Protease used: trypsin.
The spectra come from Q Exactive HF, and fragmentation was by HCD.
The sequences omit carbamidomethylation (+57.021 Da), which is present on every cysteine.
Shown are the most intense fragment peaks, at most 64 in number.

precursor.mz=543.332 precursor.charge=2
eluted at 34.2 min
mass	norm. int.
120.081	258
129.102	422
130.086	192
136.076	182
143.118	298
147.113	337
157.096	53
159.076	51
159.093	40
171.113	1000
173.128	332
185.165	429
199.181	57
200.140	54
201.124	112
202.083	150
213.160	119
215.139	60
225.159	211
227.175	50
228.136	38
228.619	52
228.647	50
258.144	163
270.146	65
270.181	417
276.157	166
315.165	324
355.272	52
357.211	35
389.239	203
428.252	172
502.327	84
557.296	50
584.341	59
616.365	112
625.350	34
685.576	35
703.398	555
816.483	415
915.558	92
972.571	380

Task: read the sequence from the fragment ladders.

The precursor's neutral mass is 1084.649 Da, given m/z 543.332 and charge 2+.

y-ion series, C-terminus onward, starting at 19.018 (water plus a proton):
y1 147.113: +128.095 = K
y2 276.157: +129.044 = E
y3 389.239: +113.082 = L/I
y4 502.327: +113.088 = L/I
y5 616.365: +114.038 = N
y6 703.398: +87.033 = S
y7 816.483: +113.085 = L/I
y8 915.558: +99.075 = V
y9 972.571: +57.013 = G
What is left from the last y ion to MH+: 113.09 = L/I

Take a proton (1.007) as the start and read the b series from the N-terminus:
b2 171.113: +170.106 = a gap (could be A + V, or G + L/I, in either order)
b3 270.181: +99.068 = V
b ion 584.341: +314.160 = a gap (could be K + W, in either order)

IGVISNLLEK is the matched peptide, and its calculated mass is 1084.649 Da. Caveat: nothing in these steps tells L from I.

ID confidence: confident
Fragment matches: 171.113: b2, 703.398: y6, 185.165: VI-CO internal, 129.102: y1-H2O, 270.181: b3, 816.483: y7, 972.571: y9, 147.113: y1, 173.128: IS-CO internal, 315.165: ISN internal, 143.118: a2, 389.239: y3, 130.086: y1-NH3, 428.252: ISNL internal, 276.157: y2, 258.144: y2-H2O, 202.083: SN internal, 213.160: VI internal, 201.124: IS internal, 616.365: y5, 915.558: y8, 502.327: y4, 584.341: b6, 199.181: LL-CO internal, 200.140: NL-CO internal, 157.096: GV internal, 227.175: LL internal, 228.136: NL internal, 357.211: GVIS internal